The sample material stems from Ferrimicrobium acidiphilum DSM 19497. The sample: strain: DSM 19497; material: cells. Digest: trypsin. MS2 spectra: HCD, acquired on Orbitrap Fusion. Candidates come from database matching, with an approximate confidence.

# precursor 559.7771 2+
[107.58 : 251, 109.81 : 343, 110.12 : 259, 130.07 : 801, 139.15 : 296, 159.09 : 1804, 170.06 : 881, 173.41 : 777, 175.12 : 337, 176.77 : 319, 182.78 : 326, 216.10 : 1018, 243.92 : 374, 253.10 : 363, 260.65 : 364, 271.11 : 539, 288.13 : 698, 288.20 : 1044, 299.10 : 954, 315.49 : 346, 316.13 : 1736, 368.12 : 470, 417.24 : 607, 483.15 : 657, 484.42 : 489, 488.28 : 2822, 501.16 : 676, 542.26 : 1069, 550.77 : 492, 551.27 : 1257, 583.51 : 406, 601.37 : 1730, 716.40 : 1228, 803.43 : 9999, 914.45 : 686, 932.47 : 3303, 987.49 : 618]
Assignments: 175.12 y1, 288.20 y2, 417.24 y3, 488.28 y4, 601.37 y5, 716.40 y6, 803.43 y7, 932.47 y8, 316.13 b2, 914.45 y8-H2O, 288.13 a2, 550.77 precursor-H2O++, 551.27 precursor-NH3++, 159.09 imm W
Top candidate: WESDIAEIR (confidence 99%)
Error: -0.7 ppm
Explained intensity: 69%
Cleavages seen: 8 of 8
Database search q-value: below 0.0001
Source protein: Alkyl hydroperoxide reductase subunit C (FEAC_13370, A0A0D8FU90)
Location: 79-87
Protein's organism: Ferrimicrobium acidiphilum
Measured neutral mass: 1117.540 Da